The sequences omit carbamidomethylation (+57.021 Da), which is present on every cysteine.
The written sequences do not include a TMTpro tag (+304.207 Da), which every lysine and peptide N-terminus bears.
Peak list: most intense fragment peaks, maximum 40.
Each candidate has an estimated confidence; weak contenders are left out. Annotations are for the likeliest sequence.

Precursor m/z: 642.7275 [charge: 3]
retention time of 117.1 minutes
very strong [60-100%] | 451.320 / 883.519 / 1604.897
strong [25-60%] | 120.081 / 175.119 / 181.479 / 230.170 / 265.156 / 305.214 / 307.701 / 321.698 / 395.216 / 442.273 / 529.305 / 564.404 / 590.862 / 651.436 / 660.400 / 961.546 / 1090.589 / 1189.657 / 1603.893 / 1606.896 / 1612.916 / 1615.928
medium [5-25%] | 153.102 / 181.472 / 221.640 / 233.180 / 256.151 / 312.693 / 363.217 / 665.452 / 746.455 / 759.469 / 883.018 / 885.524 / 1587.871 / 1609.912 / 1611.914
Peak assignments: y1 175.119 | y6 746.455 | y9 961.546 | y10 1090.589 | y11 1189.657 | b6++ 590.862 | F immonium 120.081 | intact tag 305.214
Best hit: KVEGGTPLFTLR (90%)
Modified residues: only the fixed ones; Error: +0.6 ppm; Share of listed intensity explained: 20%; Cleavages seen: 5 of 11

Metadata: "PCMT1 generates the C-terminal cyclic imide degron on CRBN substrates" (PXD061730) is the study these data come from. Species in the dataset: Homo sapiens and Mus musculus. Experimental condition: run type: fraction series; material: hippocampus; tmt channels: wild type and Crbn knockout mice (4 each); fraction: 7. The peptides come from proteins digested with trypsin. Instrument: Orbitrap Eclipse (fragmentation by HCD).